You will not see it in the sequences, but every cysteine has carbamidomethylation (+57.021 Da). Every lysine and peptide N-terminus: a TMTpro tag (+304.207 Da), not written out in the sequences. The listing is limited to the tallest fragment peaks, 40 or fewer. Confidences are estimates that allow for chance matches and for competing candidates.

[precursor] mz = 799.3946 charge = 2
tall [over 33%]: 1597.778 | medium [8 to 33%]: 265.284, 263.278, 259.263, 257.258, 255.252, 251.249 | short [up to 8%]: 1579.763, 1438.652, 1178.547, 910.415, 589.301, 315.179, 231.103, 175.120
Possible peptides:
1) DMETEVQQSAR, probability 0.90
Molecular formula: C58[13C]7H109N17[15N]2O25S; Calculated monoisotopic mass: 1596.7738 Da; Precursor error: +0.5 ppm; Matched intensity: 59%; Cleavages seen: 4 of 10; Residues the ladder does not order: M2-E5, Q7-A10
Matched peaks: 175.12 [y(1)]; 589.30 [y(5)]; 1178.55 [y(10)]; 910.42 [b(5)]; 315.18 [y(3)-H2O]; 1597.78 [prec]

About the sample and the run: Sample: Cricetulus griseus. Conditions of this sample: run type: fraction series; strain: CHO-K1 GS; material: cells; extract: tryptic peptides, high pH reversed-phase fraction; fraction: fraction 1. The peptides result from digestion with trypsin. MS used: timsTOF Pro.